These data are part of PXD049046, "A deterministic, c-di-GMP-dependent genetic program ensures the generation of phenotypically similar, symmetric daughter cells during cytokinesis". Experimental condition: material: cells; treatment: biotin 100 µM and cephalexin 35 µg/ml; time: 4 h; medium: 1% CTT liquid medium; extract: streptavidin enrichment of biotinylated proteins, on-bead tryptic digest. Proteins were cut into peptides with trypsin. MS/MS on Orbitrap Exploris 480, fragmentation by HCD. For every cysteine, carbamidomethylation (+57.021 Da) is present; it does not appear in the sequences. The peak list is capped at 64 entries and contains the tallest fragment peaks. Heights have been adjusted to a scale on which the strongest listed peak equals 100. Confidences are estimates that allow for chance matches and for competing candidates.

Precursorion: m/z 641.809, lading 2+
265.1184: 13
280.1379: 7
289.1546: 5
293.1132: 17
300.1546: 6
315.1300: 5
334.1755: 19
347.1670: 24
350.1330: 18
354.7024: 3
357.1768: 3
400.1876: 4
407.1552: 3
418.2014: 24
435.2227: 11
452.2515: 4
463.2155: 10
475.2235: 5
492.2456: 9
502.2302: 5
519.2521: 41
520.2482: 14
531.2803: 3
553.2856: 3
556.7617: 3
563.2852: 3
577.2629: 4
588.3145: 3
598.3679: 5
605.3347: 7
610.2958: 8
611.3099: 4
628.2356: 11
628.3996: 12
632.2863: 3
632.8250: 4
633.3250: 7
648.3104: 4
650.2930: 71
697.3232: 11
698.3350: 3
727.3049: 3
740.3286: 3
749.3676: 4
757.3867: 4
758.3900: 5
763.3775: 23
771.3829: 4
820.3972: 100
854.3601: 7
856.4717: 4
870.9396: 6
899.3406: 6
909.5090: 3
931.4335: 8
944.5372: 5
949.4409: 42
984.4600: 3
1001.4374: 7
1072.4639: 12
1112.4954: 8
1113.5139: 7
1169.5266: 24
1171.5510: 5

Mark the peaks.
int(YE-CO) 265.1184; int(YE) 293.1132; int(EGL) 300.1546; b3 334.1755; y3 347.1670; int(GYE) 350.1330; int(GYEG) 407.1552; y4 418.2014; a4 435.2227; b4 463.2155; y9(2+) 475.2235; b5-H2O 502.2302; y5 519.2521; y6-H2O 632.2863; b6 633.3250; y6 650.2930; y7 763.3775; y8 820.3972; y9-H2O 931.4335; y9 949.4409; y10 1112.4954; y11 1169.5266

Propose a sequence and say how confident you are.
LGYEGLMTAN(+0.98)GR, probability 90%

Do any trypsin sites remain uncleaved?
There are none.